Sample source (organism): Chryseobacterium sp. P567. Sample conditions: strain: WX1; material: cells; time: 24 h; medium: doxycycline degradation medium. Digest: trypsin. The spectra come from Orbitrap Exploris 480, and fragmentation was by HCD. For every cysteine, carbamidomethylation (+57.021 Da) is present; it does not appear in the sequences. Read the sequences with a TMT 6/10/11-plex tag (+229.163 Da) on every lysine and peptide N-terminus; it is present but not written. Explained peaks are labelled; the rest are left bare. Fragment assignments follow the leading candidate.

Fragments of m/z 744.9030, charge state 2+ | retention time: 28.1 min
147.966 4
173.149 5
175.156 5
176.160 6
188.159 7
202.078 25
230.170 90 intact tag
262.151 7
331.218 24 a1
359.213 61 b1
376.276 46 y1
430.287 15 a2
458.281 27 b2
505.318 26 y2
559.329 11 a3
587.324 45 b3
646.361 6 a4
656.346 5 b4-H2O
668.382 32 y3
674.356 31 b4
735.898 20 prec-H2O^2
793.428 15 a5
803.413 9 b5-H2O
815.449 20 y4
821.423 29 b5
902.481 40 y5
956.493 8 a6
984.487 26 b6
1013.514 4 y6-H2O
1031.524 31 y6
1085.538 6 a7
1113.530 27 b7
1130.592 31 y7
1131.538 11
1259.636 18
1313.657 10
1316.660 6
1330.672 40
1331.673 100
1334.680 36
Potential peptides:
* EVESFYEK (very high, 99%)
Modifications: only the fixed ones
Molecular formula: C63[13C]8H107N11[15N]2O21
Precursor mass error: +0.1 ppm
Cleavages seen: 7 of 7
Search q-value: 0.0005
Residues whose order the peaks leave open: none